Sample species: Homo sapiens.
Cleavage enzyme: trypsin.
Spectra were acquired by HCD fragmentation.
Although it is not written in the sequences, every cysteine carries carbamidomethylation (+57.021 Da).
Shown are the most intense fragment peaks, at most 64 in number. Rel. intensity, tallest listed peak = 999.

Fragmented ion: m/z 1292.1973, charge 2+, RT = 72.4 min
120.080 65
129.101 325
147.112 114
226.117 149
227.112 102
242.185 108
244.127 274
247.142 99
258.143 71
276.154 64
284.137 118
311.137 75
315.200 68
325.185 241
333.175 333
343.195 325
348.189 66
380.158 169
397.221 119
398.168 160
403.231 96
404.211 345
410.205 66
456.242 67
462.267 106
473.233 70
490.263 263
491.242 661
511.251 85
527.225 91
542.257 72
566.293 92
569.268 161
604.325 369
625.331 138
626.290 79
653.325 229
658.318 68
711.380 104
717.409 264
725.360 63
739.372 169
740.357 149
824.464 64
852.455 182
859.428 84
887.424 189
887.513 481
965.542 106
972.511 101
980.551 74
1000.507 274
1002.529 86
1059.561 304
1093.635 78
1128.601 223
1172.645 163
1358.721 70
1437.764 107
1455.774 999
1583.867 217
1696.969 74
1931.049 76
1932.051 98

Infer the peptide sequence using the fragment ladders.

For the precursor at m/z 1292.1973 in charge state 2+, the neutral mass is 2582.380 Da.

y ladder from the C-terminus, baseline water + proton = 19.018:
y1 147.112: +128.094 = K
y2 276.154: +129.042 = E
y3 333.175: +57.021 = G
y4 404.211: +71.036 = A
y5 491.242: +87.031 = S
y6 604.325: +113.083 = L/I
y7 717.409: +113.084 = L/I
y9 887.513: +170.104 = possibly A + V, or G + L/I
y11 1059.561: +172.048 = possibly D + G
y12 1172.645: +113.084 = L/I
y13 1358.721: +186.076 = W
y14 1455.774: +97.053 = P
y15 1583.867: +128.093 = K
y? 1931.049: +347.182 = a gap (residues unknown)
Final y -> MH+: 652.34 = a gap (residues unknown)

b ladder, read from the N-terminal end, beginning with a proton (1.007):
b2 244.127: +243.120 = possibly D + K, or G + W, or R + S
b3 343.195: +99.068 = V
b4 490.263: +147.068 = F
b5 653.325: +163.062 = Y
b6 740.357: +87.032 = S
b7 887.424: +147.067 = F
b8 1000.507: +113.083 = L/I
b9 1128.601: +128.094 = K

Partial sequence: (243.120 Da)VFYSFLKPWL(172.048 Da)(170.104 Da)LLSAGEK. L is written for L/I.

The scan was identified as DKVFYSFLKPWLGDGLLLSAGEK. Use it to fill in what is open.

The gap of 243.120 is DK, calculated 243.122.
The gap of 172.048 is GD, calculated 172.048.
The gap of 170.104 is GL, calculated 170.106.
The whole peptide comes to 2582.378 Da, against 2582.380 measured.

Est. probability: 0.99
Fragment assignments: 120.08: imm. F | 129.10: y(1)-H2O | 147.11: y(1) | 226.12: b(2)-H2O | 242.19: internal LK | 244.13: b(2) | 247.14: internal VF | 258.14: y(2)-H2O | 276.15: y(2) | 284.14: internal PW | 311.14: internal FY | 315.20: a(3) | 325.19: b(3)-H2O | 333.18: y(3) | 343.20: b(3) | 348.19: internal SFL | 380.16: internal FYS-H2O | 397.22: internal PWL | 398.17: internal FYS | 404.21: y(4) | 410.21: internal VFY | 462.27: a(4) | 473.23: b(4)-NH3 | 490.26: b(4) | 491.24: y(5) | 511.25: internal YSFL | 569.27: internal PWLGD | 604.33: y(6) | 625.33: a(5) | 626.29: internal PWLGDG | 653.33: b(5) | 717.41: y(7) | 740.36: b(6) | 859.43: a(7) | 887.42: b(7) | 887.51: y(9) | 972.51: a(8) | 1000.51: b(8) | 1059.56: y(11) | 1128.60: b(9) | 1172.65: y(12) | 1358.72: y(13) | 1437.76: y(14)-H2O | 1455.77: y(14) | 1583.87: y(15) | 1931.05: y(18) | 1932.05: y(18) 13C